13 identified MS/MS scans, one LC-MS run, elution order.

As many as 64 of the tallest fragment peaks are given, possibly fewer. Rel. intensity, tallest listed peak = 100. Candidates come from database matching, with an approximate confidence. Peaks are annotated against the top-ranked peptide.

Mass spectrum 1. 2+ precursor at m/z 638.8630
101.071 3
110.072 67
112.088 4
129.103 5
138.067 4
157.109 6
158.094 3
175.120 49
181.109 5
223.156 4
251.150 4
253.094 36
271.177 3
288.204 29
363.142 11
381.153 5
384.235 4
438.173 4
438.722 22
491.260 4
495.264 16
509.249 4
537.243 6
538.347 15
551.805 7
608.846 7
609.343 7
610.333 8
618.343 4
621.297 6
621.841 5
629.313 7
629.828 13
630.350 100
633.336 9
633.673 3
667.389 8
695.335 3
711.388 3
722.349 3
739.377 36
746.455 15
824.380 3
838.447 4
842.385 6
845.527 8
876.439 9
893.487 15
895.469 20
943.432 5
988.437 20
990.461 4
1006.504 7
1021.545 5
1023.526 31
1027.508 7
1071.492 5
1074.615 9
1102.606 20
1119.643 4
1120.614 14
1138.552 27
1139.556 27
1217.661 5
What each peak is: y1 +R (175.120), y2 +L (288.204), y4 +HL (538.347), y5 +E (667.389), y7 +PE (893.487), y8 +Q (1021.545), y9 +V (1120.614), b3 +RVQ (384.235), b5 +PE (610.333), b6 +E (739.377), b7 +H (876.439), b7²⁺ (438.722), b8²⁺ +L (495.264), b9 +L (1102.606), b9²⁺ (551.805), y1-H2O (157.109), y1-NH3 (158.094), y2-NH3 (271.177), b6-NH3 (722.349), a9 (1074.615), prec-NH3²⁺ (630.350), HL-CO internal (223.156), HL internal (251.150), Q immonium (101.071), H immonium (110.072), R-NH3 immonium (112.088)
Best candidate: RVQPEEHLLR
Certainty: 0.99
Probable co-eluting peptide: HDQGVTFTSQR/2 at m/z 638.31, with b2 (253.094), b3 (381.153), b4 (438.173), y4 (491.260), b5 (537.243), y7 (838.447), y8 (895.469), y9 (1023.526), y10 (1138.552)

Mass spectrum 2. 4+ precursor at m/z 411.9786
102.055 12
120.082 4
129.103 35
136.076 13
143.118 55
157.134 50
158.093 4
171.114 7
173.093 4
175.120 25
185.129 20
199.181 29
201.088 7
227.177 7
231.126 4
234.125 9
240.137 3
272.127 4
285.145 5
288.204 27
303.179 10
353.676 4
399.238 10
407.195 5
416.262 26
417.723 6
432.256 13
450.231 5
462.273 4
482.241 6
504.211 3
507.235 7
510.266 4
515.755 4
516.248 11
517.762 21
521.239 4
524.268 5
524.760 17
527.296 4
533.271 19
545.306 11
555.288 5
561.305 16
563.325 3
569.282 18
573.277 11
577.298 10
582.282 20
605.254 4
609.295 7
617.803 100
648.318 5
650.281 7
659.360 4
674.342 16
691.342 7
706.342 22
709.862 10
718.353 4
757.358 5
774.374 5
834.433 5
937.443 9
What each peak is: y1 +R (175.120), y2 +Q (303.179), y4 +HE (569.282), y4²⁺ (285.145), y5 +H (706.342), y5²⁺ (353.676), y6 +K (834.433), y6²⁺ (417.723), y7²⁺ +E (482.241), y8²⁺ +A (517.762), y9²⁺ +E (582.282), y10²⁺ +A (617.803), y11²⁺ +I (674.342), y12²⁺ +A (709.862), b2 +LL (227.177), y1-NH3 (158.093), y9-H2O²⁺ (573.277), y10-NH3²⁺ (609.295), a2 (199.181), AEA internal (272.127), E immonium (102.055)
Best candidate: LLAIAEAEKHHEQR
Certainty: 0.99
Probable co-eluting peptide: GIKYDNEQIR/3 at m/z 412.55, with b2 (171.114), y2 (288.204), y3 (416.262), b4 (462.273), y4 (545.306), b5 (577.298), b6 (691.342), y6 (774.374), y7 (937.443)

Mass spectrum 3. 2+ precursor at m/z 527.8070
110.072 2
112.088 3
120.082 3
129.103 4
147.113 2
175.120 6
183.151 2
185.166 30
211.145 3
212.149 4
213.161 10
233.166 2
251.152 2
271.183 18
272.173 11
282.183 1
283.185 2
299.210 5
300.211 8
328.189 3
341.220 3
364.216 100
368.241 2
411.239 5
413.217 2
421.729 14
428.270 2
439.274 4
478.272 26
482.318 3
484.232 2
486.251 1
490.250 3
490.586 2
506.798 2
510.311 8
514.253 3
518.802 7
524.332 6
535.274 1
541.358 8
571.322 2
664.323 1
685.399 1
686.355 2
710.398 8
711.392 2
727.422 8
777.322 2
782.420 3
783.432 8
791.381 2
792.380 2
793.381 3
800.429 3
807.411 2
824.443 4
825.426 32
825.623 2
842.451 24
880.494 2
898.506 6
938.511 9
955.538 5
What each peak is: y1 +R (175.120), y2 +P (272.173), y3 +R (428.270), y4 +I (541.358), y4²⁺ (271.183), y6 +GE (727.422), y6²⁺ (364.216), y7 +D (842.451), y7²⁺ (421.729), y8 +L (955.538), y8²⁺ (478.272), b2 +VL (213.161), b3 +D (328.189), b5 +GE (514.253), b7 +IR (783.432), b8 +P (880.494), y4-NH3 (524.332), y6-NH3 (710.398), y7-H2O (824.443), y7-NH3 (825.426), y7-NH3²⁺ (413.217), y8-NH3 (938.511), a2 (185.166), prec-H2O²⁺ (518.802), R-NH3 immonium (112.088)
Best candidate: VLDGEIRPR
Certainty: 0.99

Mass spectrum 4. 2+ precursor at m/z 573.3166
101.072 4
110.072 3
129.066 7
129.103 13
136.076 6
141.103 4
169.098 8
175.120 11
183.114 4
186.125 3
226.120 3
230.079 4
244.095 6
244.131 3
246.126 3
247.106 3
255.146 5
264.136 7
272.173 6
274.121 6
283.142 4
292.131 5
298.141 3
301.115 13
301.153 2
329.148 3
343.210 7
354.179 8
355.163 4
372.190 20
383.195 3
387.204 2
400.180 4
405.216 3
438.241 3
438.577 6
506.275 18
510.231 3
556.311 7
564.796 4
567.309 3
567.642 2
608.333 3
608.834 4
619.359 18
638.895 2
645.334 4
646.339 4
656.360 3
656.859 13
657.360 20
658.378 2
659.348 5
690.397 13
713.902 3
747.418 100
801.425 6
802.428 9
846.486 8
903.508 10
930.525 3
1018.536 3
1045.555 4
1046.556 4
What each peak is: y1 +R (175.120), y2 +P (272.173), y3 +A (343.210), y4 +Y (506.275), y5 +I (619.359), y6 +A (690.397), y7 +G (747.418), y8 +V (846.486), y9 +G (903.508), b2 +AG (129.066), y2-NH3 (255.146), b7-NH3 (510.231), a2 (101.072), prec-NH3²⁺ (564.796), AP-CO internal (141.103), AP internal (169.098), GAIY internal (405.216), Y immonium (136.076)
Best candidate: AGNGVGAIYAPR
Certainty: 0.90

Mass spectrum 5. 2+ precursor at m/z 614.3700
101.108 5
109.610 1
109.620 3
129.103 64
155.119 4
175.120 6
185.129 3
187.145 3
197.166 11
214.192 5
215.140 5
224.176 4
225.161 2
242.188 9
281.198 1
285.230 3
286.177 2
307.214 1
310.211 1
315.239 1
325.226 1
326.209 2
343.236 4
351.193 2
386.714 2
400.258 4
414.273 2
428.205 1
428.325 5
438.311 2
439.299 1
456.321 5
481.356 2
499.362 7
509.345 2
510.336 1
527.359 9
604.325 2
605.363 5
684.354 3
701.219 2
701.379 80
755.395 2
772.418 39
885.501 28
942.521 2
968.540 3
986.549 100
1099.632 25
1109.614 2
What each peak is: y1 +R (175.120), y5 (604.325), y6 +P (701.379), y6²⁺ (351.193), y7 +A (772.418), y7²⁺ (386.714), y8 +L (885.501), y9 +T (986.549), y10 +I (1099.632), b2 +KI (242.188), b3 +T (343.236), b4 +L (456.321), b5 +A (527.359), y6-NH3 (684.354), y7-NH3 (755.395), y9-H2O (968.540), b2-H2O (224.176), b2-NH3 (225.161), b3-H2O (325.226), b3-NH3 (326.209), b4-H2O (438.311), b5-H2O (509.345), b5-NH3 (510.336), a1 (101.108), a2 (214.192), a3 (315.239), a4 (428.325), a5 (499.362), prec-H2O²⁺ (605.363), LA internal (185.129), IT-CO internal (187.145), IT internal (215.140), TLA internal (286.177)
Best candidate: KITLAPMQAVR
Certainty: 0.99

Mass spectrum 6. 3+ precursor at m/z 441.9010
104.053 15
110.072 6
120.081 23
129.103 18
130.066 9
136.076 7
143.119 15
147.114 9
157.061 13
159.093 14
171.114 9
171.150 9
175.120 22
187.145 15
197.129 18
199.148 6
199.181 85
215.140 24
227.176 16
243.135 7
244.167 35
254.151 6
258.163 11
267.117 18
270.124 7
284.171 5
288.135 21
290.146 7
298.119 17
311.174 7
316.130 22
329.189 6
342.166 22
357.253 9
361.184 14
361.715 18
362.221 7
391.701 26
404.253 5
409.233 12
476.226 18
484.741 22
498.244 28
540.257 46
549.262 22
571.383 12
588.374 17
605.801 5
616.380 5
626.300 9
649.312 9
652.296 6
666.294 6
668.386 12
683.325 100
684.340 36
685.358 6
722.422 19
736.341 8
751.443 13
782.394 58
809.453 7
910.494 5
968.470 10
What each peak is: y1 +R (175.120), y2 +D (290.146), y3 +A (361.184), y4 +H (498.244), y5 +Q (626.300), y6 +G (683.325), y6²⁺ (342.166), y7 +V (782.394), y7²⁺ (391.701), y8 +W (968.470), y8²⁺ (484.741), y9²⁺ +E (549.262), y10²⁺ +I (605.801), b2 +LI (227.176), y6-NH3 (666.294), y8-NH3²⁺ (476.226), y9-H2O²⁺ (540.257), a2 (199.181), IE-CO internal (215.140), IE internal (243.135), EW-CO internal (288.135), EW-H2O internal (298.119), EW internal (316.130), H immonium (110.072), W immonium (159.093)
Best candidate: LIEWVGQHADR
Certainty: 0.99

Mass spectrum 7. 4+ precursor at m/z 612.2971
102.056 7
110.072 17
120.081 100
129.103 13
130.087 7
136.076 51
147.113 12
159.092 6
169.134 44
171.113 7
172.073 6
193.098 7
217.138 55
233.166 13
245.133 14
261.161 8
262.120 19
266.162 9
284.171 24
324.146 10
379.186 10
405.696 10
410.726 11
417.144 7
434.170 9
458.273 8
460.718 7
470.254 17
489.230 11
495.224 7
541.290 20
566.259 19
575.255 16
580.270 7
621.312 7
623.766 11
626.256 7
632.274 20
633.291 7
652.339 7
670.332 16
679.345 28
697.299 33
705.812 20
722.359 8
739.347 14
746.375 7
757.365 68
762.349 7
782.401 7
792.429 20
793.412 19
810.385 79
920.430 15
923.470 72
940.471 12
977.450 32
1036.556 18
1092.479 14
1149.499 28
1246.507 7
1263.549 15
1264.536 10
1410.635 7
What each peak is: y1 +K (147.113), y2 +H (284.171), y3 +W (470.254), y4 +A (541.290), y5 +E (670.332), y6 +S (757.365), y6²⁺ (379.186), y7 +Y (920.430), y7²⁺ (460.718), y8 +G (977.450), y8²⁺ (489.230), y9 +D (1092.479), y10 +G (1149.499), y10²⁺ (575.255), y11 +N (1263.549), y11²⁺ (632.274), y12²⁺ +F (705.812), y13²⁺ +I (762.349), b2 +IM (245.133), b6 (739.347), b7 +A (810.385), b7²⁺ (405.696), b8 +I (923.470), b9 +I (1036.556), y1-H2O (129.103), y1-NH3 (130.087), y2-H2O (266.162), y11-NH3 (1246.507), y11-NH3²⁺ (623.766), y12-NH3²⁺ (697.299), a2 (217.138), NG internal (172.073), IF-CO internal (233.166), IF internal (261.161), FN internal (262.120), WH internal (324.146), FNGD internal (434.170), VEHE internal (495.224), E immonium (102.056), H immonium (110.072), F immonium (120.081), Y immonium (136.076), W immonium (159.092)
Best candidate: IMVEHEAIIFNGDGYSEAWHK
Certainty: 0.99

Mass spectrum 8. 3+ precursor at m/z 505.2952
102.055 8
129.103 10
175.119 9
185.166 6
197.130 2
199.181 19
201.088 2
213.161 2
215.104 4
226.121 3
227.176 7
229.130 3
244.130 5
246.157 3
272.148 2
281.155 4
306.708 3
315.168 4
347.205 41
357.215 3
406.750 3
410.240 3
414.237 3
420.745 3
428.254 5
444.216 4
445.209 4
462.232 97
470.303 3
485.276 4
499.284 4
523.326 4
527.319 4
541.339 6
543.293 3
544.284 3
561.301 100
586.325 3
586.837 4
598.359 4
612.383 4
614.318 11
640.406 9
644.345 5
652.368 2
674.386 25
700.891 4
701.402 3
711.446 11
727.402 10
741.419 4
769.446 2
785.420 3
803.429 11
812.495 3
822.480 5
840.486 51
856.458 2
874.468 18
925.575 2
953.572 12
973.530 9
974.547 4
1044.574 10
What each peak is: y1 +R (175.119), y2 +A (246.157), y3 +T (347.205), y4 +D (462.232), y5 +V (561.301), y5²⁺ (281.155), y6 +I (674.386), y7 +E (803.429), y8 +A (874.468), y9 +V (973.530), y10 +A (1044.574), y11²⁺ +K (586.837), y12²⁺ +D (644.345), y13²⁺ +L (700.891), b2 +IL (227.176), b4 +DK (470.303), b5 +A (541.339), b6 +V (640.406), b7 +A (711.446), b8 +E (840.486), b8²⁺ (420.745), b9 +I (953.572), y2-NH3 (229.130), y4-H2O (444.216), y4-NH3 (445.209), y5-H2O (543.293), y5-H2O²⁺ (272.148), y7-H2O (785.420), y8-H2O (856.458), b5-H2O (523.326), b8-H2O (822.480), a2 (199.181), a8 (812.495), a9 (925.575), prec-H2O³⁺ (499.284), IV-CO internal (185.166), AE internal (201.088), IV internal (213.161), VD internal (215.104), DK internal (244.130), DKA internal (315.168), LDK internal (357.215), DKAV internal (414.237), LDKA internal (428.254), E immonium (102.055)
Best candidate: ILDKAVAEIVDTAR
Certainty: 0.99

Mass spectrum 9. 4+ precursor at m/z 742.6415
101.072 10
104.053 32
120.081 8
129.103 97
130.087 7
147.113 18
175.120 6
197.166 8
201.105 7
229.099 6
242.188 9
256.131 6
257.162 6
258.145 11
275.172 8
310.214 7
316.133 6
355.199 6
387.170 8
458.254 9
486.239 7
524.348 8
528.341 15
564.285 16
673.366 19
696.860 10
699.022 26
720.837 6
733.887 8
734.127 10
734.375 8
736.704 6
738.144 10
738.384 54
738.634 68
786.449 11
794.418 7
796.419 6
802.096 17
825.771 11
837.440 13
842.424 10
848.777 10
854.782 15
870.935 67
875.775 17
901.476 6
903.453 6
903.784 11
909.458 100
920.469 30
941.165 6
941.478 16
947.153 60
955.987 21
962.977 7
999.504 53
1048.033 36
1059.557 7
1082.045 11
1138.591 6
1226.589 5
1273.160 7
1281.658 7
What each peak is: y1 +K (147.113), y2 +Q (275.172), y5 +ASM (564.285), y21³⁺ (794.418), y22³⁺ +E (837.440), y23³⁺ +D (875.775), y24³⁺ +T (909.458), y25³⁺ +L (947.153), b2 +KL (242.188), b21³⁺ (802.096), b22³⁺ +A (825.771), b23²⁺ +S (1281.658), b23³⁺ (854.782), y1-H2O (129.103), y1-NH3 (130.087), y2-H2O (257.162), y2-NH3 (258.145), b23-NH3²⁺ (1273.160), prec-H2O⁴⁺ (738.144), prec-NH3⁴⁺ (738.384), Q immonium (101.072), M immonium (104.053), prec-NH3⁴⁺+i (738.634)
Best candidate: KLTDEITALRTQYRTEAANLDASMQK
Certainty: 0.90

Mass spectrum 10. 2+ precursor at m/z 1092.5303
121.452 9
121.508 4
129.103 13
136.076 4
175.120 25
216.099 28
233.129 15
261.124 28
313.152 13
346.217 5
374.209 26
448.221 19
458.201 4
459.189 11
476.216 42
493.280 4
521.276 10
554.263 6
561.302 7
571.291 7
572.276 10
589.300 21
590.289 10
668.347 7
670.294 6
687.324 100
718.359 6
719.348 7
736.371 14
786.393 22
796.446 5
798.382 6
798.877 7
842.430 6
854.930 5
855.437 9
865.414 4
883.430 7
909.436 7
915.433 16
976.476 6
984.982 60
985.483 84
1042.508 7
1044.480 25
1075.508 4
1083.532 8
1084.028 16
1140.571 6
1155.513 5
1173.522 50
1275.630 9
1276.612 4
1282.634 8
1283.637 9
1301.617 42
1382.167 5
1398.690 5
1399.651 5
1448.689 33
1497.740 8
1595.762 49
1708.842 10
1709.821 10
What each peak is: y1 +R (175.120), y6 (687.324), y7 +V (786.393), y8 +E (915.433), y9 +E (1044.480), y10 +E (1173.522), y11 +K (1301.617), y12 +F (1448.689), y13 +F (1595.762), y13²⁺ (798.382), y16²⁺ +PYI (984.982), b2 +TN (216.099), b3 +P (313.152), b4 +Y (476.216), b5 +I (589.300), b6 +F (736.371), b9 +FKE (1140.571), b12 +EEV (1497.740), b15 +PGG (1708.842), y6-NH3 (670.294), y10-H2O (1155.513), y16-NH3²⁺ (976.476), b4-H2O (458.201), b4-NH3 (459.189), b5-H2O (571.291), b5-NH3 (572.276), b6-H2O (718.359), b6-NH3 (719.348), a4 (448.221), a5 (561.302), prec-H2O²⁺ (1083.532), PY-CO internal (233.129), PY internal (261.124), PYI internal (374.209), PYIF internal (521.276), PYIFF internal (668.347), PYIFFK internal (796.446), Y immonium (136.076), y13²⁺+i (798.877), y16²⁺+i (985.483), prec-H2O²⁺+i (1084.028)
Best candidate: TNPYIFFKEEEVPGGWDR
Certainty: 0.99

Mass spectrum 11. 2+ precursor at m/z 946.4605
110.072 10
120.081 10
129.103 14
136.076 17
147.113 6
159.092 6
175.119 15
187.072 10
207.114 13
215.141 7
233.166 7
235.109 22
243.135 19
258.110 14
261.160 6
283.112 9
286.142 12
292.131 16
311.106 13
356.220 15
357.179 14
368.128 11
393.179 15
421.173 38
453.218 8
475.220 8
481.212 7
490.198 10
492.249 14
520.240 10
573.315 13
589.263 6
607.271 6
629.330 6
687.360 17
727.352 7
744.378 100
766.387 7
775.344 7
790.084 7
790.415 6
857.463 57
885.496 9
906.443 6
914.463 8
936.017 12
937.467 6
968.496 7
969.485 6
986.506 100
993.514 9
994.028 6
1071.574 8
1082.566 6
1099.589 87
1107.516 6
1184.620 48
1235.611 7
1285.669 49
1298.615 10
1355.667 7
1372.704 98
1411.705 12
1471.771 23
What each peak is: y1 +K (147.113), y5 (629.330), y6 +H (766.387), y10 (1298.615), y11 +L (1411.705), b2 +M[+15.9949]Y (311.106), b3 +G (368.128), b4 +I (481.212), y1-H2O (129.103), a2 (283.112), a4 (453.218), prec-CH4SO²⁺ (914.463), H immonium (110.072), F immonium (120.081), Y immonium (136.076)
Best candidate: M[+15.9949]YGILEQQFHAYFTK
Certainty: 0.90

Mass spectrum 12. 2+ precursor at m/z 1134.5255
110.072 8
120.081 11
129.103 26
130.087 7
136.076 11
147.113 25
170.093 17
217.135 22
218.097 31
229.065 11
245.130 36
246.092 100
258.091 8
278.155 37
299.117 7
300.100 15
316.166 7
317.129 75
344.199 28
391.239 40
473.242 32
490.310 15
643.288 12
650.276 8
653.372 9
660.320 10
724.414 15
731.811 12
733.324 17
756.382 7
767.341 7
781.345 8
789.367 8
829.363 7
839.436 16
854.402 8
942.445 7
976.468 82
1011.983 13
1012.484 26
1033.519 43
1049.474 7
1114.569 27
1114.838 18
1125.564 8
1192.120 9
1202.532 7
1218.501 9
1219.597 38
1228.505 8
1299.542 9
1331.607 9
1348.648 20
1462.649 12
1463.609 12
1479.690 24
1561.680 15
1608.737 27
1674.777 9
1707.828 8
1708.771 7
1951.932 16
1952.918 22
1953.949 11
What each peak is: y1 +K (147.113), y2 +M (278.155), y3 +L (391.239), y4 +V (490.310), y5 +Y (653.372), y6 +A (724.414), y7 +D (839.436), y9 +GH (1033.519), y10 +W (1219.597), y11 +E (1348.648), y12 +M (1479.690), y13 +E (1608.737), y14²⁺ +V (854.402), y16 +PF (1951.932), y16²⁺ (976.468), y17²⁺ +A (1011.983), b2 +NM (246.092), b3 +A (317.129), b6 +PFV (660.320), b7 +E (789.367), y1-H2O (129.103), y1-NH3 (130.087), y11-NH3 (1331.607), y12-NH3 (1462.649), b2-NH3 (229.065), b3-H2O (299.117), b3-NH3 (300.100), b6-NH3 (643.288), b10-NH3 (1218.501), a2 (218.097), PF-CO internal (217.135), PF internal (245.130), APF internal (316.166), PFV internal (344.199), PFVE internal (473.242), PFVEME internal (733.324), H immonium (110.072), F immonium (120.081), Y immonium (136.076), y17²⁺+i (1012.484)
Best candidate: NMAPFVEMEWGHDAYVLMK
Certainty: 0.99

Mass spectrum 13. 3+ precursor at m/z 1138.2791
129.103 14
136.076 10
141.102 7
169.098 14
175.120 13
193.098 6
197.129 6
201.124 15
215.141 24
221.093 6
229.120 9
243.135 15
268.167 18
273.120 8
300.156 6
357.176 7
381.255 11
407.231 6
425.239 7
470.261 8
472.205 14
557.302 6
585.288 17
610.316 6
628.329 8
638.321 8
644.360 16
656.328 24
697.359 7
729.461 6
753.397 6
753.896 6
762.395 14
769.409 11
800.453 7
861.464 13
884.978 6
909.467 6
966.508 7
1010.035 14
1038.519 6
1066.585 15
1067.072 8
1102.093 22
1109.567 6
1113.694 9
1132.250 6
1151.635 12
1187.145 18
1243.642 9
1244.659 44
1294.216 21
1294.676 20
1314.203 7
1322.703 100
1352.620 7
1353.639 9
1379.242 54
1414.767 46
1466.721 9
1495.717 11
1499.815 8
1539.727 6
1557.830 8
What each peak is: y1 +R (175.120), y6 (729.461), y15²⁺ (884.978), y16²⁺ +Y (966.508), y17²⁺ +S (1010.035), y18²⁺ +L (1066.585), y19²⁺ +A (1102.093), y20²⁺ +V (1151.635), y21²⁺ +A (1187.145), y22²⁺ +D (1244.659), y24²⁺ +GV (1322.703), y25²⁺ +L (1379.242), y26²⁺ +A (1414.767), y28²⁺ +GL (1499.815), b2 +DL (229.120), b3 +A (300.156), b5 +DG (472.205), b6 +L (585.288), b7 +A (656.328), b8 +L (769.409), y24-NH3²⁺ (1314.203), b7-H2O (638.321), a2 (201.124), a7 (628.329), EI-CO internal (215.141), EI internal (243.135), LADG internal (357.176), Y immonium (136.076)
Best candidate: DLADGLALGVDAVALSYVQTPDDIRDAKEIIR
Certainty: 0.99

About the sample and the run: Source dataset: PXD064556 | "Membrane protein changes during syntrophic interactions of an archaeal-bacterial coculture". Organisms in this study: Nitratidesulfovibrio vulgaris str. Hildenborough and Methanococcus maripaludis S2. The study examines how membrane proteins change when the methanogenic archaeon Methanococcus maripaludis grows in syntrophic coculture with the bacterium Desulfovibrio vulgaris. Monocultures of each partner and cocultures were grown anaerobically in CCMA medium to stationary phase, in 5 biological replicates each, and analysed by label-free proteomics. Recorded for this sample: material: whole cells; medium: CCMA medium, anaerobic, 37 °C; time: stationary phase. Digestion was done with trypsin. Mass spectrometer Orbitrap Exploris 480, fragmentation HCD.